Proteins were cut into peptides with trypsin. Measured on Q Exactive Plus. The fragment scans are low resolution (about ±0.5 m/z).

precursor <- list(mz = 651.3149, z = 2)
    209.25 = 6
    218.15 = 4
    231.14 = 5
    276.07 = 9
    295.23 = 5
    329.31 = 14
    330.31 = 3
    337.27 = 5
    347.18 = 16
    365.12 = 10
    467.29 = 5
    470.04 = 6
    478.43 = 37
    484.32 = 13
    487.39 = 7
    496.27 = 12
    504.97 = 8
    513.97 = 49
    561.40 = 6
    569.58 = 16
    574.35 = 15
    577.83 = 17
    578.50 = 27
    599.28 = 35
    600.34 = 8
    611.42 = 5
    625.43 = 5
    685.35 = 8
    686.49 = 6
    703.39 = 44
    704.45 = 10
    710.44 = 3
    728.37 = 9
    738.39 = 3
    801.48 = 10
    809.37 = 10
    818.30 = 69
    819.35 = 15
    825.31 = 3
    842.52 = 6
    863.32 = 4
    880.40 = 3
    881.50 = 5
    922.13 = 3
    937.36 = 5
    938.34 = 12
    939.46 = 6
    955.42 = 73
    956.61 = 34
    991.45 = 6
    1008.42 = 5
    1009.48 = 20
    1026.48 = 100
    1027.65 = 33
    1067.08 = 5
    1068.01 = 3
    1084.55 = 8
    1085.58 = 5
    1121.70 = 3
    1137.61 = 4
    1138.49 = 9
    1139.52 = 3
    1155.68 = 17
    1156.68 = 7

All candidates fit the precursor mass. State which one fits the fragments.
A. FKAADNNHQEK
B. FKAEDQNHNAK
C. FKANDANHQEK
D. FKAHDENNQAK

(D)

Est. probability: 99%
Fragment ions: 218.15 (y2), 276.07 (b2), 329.31 (b3-H2O or y3-NH3), 347.18 (b3), 467.29 (b4-NH3), 478.43 (y8^2), 484.32 (b4), 513.97 (y9^2), 574.35 (y5), 577.83 (y10^2), 599.28 (b5), 600.34 (b5+i), 685.35 (y6-H2O), 703.39 (y6), 704.45 (y6+i), 710.44 (b6-H2O), 728.37 (b6), 818.30 (y7), 819.35 (y7+i), 825.31 (b7-NH3), 842.52 (b7), 937.36 (y8-H2O), 938.34 (b8-H2O or y8-NH3), 955.42 (y8), 956.61 (y8+i), 1008.42 (y9-H2O), 1009.48 (y9-NH3), 1026.48 (y9), 1027.65 (y9+i), 1084.55 (b9), 1085.58 (b9+i), 1138.49 (b10-NH3), 1139.52 (b10-NH3+i), 1155.68 (b10), 1156.68 (b10+i)